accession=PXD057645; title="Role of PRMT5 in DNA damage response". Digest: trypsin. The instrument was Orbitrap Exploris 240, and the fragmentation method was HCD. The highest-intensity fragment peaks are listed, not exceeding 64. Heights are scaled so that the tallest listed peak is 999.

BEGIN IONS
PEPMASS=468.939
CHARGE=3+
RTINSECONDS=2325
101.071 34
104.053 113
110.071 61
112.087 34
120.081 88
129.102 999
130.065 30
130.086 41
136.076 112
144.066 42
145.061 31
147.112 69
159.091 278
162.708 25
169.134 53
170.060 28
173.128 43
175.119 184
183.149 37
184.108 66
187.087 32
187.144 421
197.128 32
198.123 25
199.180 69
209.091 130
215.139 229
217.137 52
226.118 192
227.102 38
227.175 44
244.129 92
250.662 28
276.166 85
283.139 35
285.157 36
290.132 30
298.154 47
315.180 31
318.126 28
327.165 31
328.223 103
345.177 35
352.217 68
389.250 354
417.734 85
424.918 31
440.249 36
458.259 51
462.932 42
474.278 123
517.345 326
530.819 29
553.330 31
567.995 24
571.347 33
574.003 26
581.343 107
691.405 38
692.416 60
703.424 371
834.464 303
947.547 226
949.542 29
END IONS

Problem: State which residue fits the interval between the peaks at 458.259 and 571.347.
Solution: Gap 113.088: leucine or isoleucine (L/I), residue mass 113.084.

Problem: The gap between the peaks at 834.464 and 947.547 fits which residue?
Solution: The spacing comes out at 113.083. That corresponds to leucine or isoleucine (L/I), residue mass 113.084.

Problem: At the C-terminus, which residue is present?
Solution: Arginine (R).

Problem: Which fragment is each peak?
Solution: 187.144 [internal TI-CO]; 703.424 [y5]; 389.250 [y3]; 517.345 [y4]; 834.464 [y6]; 159.091 [immonium W]; 215.139 [internal TI]; 947.547 [y7]; 226.118 [b2-H2O]; 175.119 [y1]; 474.278 [y7^2]; 104.053 [immonium M]; 581.343 [y9^2]; 328.223 [internal TII]; 244.129 [b2]; 276.166 [y2]; 417.734 [y6^2]; 199.180 [internal II-CO]; 352.217 [y5^2]; 458.259 [b4]; 227.175 [internal II]; 462.932 [parent-H2O^3]; 227.102 [b2-NH3]; 440.249 [b4-H2O]; 345.177 [b3]; 112.087 [immonium R-NH3]; 571.347 [b5]; 197.128 [internal TI-H2O]; 315.180 [internal WK]; 553.330 [b5-H2O]; 327.165 [b3-H2O]; 290.132 [internal MW-CO]; 530.819 [y8^2]; 250.662 [y4-NH3^2]; 318.126 [internal MW]

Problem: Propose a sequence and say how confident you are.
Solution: DKTIIMWKLTR (confidence 0.99)

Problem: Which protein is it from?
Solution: Small ribosomal subunit protein RACK1 (RACK1, P63244), residues 37 to 47.

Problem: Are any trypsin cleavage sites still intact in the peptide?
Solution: Missed cleavages: 2; C-terminal to K2 and K8.